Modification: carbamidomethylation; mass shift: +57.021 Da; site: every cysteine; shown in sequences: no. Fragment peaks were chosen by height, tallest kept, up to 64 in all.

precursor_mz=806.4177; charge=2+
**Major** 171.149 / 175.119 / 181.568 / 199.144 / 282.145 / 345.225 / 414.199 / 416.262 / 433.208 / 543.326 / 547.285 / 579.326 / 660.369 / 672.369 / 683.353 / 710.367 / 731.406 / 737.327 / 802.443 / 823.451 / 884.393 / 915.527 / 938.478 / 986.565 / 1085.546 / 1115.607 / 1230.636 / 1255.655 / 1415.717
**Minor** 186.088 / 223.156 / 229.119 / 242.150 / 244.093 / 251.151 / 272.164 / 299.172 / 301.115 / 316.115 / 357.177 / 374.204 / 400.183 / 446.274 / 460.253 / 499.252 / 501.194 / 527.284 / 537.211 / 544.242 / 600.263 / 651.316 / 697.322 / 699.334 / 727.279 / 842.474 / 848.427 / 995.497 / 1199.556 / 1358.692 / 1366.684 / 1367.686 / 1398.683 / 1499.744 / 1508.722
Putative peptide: IDQK[+42.0106]FDLMYAK[+42.0106]R
Match confidence: 90%
Modifications: acetylation on K4 and acetylation on K11
Molecular formula: C73H114N18O21S
Calculated mass: 1610.8127 Da
Mass error: +5.1 ppm
Intensity explained: 32%
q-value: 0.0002
Protein: Tubulin alpha-3 chain (TUB3, P09734)
Location: 392-403
Taxon: Saccharomyces cerevisiae
Precursor neutral mass: 1610.821 Da
Fragment annotation: {"175.119": "y1", "345.225": "y2", "416.262": "y3", "579.326": "y4", "710.367": "y5", "823.451": "y6", "938.478": "y7", "1085.546": "y8", "1255.655": "y9", "229.119": "b2", "357.177": "b3", "527.284": "b4", "1366.684": "y10-NH3", "683.353": "y10-H2O++", "414.199": "DQK[+42.0106] internal", "433.208": "K[+42.0106]FD internal", "1367.686": "y10-NH3 iso1"}

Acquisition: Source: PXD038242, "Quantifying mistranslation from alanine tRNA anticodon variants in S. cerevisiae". Species: Saccharomyces cerevisiae. The study measures how much alanine is wrongly incorporated into yeast proteins when cells express one of 57 alanine tRNAs with altered anticodons. Each strain carries a single-copy plasmid with one tRNA variant under doxycycline induction, and the proteome is analysed by LC-MS/MS to detect substitutions of the codon-specified amino acid by alanine. Recorded for this sample: material: cells; medium: medium lacking leucine and uracil. Enzyme used for proteolysis: trypsin. The instrument in this experiment was Orbitrap Eclipse; ions were fragmented by HCD.